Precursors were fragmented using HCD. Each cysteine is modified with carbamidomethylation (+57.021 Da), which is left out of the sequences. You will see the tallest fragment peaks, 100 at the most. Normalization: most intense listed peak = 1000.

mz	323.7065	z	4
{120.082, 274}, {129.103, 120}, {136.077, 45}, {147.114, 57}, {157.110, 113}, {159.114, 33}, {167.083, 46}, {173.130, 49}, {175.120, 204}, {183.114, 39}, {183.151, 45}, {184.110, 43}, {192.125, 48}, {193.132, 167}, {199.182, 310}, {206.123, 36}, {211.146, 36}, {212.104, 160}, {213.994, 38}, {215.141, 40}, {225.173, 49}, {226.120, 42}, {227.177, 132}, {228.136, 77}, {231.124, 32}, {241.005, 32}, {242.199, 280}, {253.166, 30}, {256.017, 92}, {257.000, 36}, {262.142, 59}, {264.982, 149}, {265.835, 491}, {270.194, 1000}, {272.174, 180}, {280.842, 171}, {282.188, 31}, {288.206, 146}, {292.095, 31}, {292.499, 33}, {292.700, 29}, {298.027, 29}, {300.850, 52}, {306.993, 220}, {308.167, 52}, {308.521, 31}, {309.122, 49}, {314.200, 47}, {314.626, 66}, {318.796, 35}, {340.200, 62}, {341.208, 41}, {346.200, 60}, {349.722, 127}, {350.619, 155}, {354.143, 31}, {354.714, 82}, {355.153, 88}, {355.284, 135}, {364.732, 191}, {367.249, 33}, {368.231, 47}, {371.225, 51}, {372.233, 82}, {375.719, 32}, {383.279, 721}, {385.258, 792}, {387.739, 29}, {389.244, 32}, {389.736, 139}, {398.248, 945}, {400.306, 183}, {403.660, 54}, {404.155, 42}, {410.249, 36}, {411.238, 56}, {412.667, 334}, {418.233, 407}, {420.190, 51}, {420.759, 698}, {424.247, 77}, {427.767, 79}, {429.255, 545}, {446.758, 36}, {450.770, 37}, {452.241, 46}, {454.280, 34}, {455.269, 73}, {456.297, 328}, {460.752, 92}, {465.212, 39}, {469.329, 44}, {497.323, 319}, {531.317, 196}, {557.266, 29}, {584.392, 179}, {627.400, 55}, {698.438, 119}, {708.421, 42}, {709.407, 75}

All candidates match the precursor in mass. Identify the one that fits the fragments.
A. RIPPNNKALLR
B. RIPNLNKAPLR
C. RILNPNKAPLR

The answer is C. The b and y ion matches total 4 for A, 14 for B and 18 for C.

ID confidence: 99%
Labelled peaks:
ion	m/z
y1-H2O	157.110
y1	175.120
int. PL-CO	183.151
int. NP-CO	184.110
y3²⁺	193.132
int. IL-CO	199.182
int. PL	211.146
int. NP	212.104
int. IL	227.177
int. LN	228.136
a2	242.199
b2-NH3	253.166
y7³⁺	265.835
b2	270.194
y2	288.206
y5²⁺	292.700
int. PNK	340.200
y6-NH3²⁺	341.208
b6-NH3²⁺	346.200
y6²⁺	349.722
b6²⁺	354.714
a3	355.284
y3-H2O	367.249
y3-NH3	368.231
b3	383.279
y3	385.258
y7-NH3²⁺	389.736
y7²⁺	398.248
b7-NH3²⁺	410.249
int. PNKA	411.238
y8-NH3²⁺	446.758
b8²⁺	454.280
y8²⁺	455.269
y4	456.297
a4	469.329
b4	497.323
y5	584.392
y6	698.438
b6	708.421